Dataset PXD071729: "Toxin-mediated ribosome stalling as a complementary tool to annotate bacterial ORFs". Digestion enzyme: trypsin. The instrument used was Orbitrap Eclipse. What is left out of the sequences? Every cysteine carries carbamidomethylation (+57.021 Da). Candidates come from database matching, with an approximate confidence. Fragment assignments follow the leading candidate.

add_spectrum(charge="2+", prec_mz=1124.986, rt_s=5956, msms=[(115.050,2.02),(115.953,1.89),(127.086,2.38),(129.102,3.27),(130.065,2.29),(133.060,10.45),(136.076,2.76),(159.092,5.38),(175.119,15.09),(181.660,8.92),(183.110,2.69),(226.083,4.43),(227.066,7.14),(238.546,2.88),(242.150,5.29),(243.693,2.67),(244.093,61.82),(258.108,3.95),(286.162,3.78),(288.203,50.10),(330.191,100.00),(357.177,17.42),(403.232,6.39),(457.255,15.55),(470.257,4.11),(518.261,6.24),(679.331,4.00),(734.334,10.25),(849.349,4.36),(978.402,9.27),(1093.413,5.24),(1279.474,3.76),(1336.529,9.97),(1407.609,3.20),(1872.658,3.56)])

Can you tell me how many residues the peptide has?
Its length is 18 residues.

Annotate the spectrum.
159.092 [immonium W], 175.119 [y1], 226.083 [b2-H2O], 227.066 [b2-NH3], 242.150 [int(QL)], 244.093 [b2], 258.108 [int(QE)], 288.203 [y2], 357.177 [b3], 403.232 [y3], 470.257 [b4], 518.261 [y4], 734.334 [y6], 849.349 [y7], 978.402 [y8], 1093.413 [y9], 1336.529 [y11]

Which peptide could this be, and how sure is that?
DQLIQEWGWDEDTDDDIR
Match probability: 99%

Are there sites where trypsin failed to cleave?
None present.

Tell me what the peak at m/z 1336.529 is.
For m/z 1336.529, the assignment is y11: the last 11 residues (GWDEDTDDDIR), charge 1+.